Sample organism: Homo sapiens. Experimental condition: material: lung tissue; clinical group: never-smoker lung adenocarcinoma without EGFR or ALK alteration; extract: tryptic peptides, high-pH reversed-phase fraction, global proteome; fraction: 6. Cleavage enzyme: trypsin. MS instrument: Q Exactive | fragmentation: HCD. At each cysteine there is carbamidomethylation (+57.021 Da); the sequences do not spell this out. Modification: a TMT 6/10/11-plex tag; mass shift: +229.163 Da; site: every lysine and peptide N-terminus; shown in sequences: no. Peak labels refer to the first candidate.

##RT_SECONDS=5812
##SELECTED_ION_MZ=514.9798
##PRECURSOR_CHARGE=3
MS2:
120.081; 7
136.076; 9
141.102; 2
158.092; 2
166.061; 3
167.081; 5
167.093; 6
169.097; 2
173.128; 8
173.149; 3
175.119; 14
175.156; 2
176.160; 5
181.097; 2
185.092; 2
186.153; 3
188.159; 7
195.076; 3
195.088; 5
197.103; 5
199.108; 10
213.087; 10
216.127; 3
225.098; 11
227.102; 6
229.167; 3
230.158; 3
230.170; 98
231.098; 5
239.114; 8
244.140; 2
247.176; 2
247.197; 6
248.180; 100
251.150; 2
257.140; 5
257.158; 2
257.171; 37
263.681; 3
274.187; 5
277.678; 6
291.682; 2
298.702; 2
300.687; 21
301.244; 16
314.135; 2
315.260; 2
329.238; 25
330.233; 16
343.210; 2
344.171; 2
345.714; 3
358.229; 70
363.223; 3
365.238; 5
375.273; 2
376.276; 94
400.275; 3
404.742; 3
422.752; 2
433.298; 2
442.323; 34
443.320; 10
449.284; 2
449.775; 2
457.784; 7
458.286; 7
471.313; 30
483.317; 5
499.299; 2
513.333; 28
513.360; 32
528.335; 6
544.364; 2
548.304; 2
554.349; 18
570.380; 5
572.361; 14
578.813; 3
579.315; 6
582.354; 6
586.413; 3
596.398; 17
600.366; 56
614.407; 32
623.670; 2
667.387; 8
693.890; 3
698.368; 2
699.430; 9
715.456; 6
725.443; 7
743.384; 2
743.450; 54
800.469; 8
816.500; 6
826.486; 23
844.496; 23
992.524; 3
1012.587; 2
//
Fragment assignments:
197.103 int(SH-CO)
213.087 int(TE-H2O)
225.098 int(SH)
230.170 cleaved tag
231.098 int(TE)
257.171 y2(2+)
291.682 y3-H2O(2+)
300.687 y3(2+)
301.244 a1
329.238 b1
376.276 y1
442.323 b2
513.333 y2
513.360 b3
582.354 y3-H2O
586.413 a4
596.398 b4-H2O
600.366 y3
614.407 b4
699.430 y4
715.456 a5
725.443 b5-H2O
743.450 b5
816.500 a6
826.486 b6-H2O
844.496 b6
1012.587 b8-H2O
Proposed peptide: VLATETVSHK
Reliability: high, 99%
Other possibilities: none
Monoisotopic mass: 1541.9183 Da
Matched intensity: 56%
Protein match: RNA ligase 1 (RLIG1, Q8N999)
Residues: 34-43
Protein's organism: Homo sapiens
Order not fixed by the main ion series: none